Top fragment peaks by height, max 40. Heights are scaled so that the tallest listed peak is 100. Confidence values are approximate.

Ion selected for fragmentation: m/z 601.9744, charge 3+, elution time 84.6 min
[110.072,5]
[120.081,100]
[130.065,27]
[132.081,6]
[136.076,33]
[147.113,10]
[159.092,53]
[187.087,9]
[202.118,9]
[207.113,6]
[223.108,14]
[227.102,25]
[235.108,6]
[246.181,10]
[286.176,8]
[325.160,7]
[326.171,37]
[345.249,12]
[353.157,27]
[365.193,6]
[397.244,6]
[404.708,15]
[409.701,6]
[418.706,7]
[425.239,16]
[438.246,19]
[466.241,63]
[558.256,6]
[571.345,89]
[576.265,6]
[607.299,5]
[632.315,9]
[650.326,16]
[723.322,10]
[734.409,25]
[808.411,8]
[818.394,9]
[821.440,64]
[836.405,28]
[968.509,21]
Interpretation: TGGHIPSWFSYPEVVK
Confidence: near certain, 99%
Other contenders: n/a
Formula: C86H122N20O23; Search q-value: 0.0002; Source protein: Sulfate adenylyltransferase (MET3, A0A0F7SWR0); Residues: 369-384
Assignments: Imm-H = 110.072, Imm-F = 120.081, Imm-Y = 136.076, y(1) = 147.113, Imm-W = 159.092, int. FS-28 = 207.113, int. PE = 227.102, int. FS = 235.108, y(2) = 246.181, y(5)(2+) = 286.176, a(4) = 325.160, int. PEV = 326.171, y(3) = 345.249, b(4) = 353.157, int. GGHI = 365.193, b(8)-18(2+) = 409.701, b(8)(2+) = 418.706, int. PEVV = 425.239, a(5) = 438.246, b(5) = 466.241, y(5) = 571.345, b(7)-18 = 632.315, b(7) = 650.326, y(6) = 734.409, a(8) = 808.411, b(8)-18 = 818.394, y(7) = 821.440, b(8) = 836.405, y(8) = 968.509

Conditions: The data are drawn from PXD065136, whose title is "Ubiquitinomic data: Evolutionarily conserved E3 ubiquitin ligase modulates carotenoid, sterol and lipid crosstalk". Organism(s): Phaffia rhodozyma. The study asks how the E3 ubiquitin ligase PTR1 regulates carotenoid, sterol and lipid metabolism in the astaxanthin-producing yeast Xanthophyllomyces dendrorhous. Ubiquitinated peptides from wild-type strain CBS 6938 cells were compared with those from a PTR1-disrupted mutant. Sample details: strain: CBS 6938; genotype: wild type; material: cells; time: 12 h culture; extract: K-ε-GG ubiquitin remnant peptide enrichment. The proteins were cleaved with trypsin. Note that the data were acquired on Q Exactive HF-X with HCD fragmentation.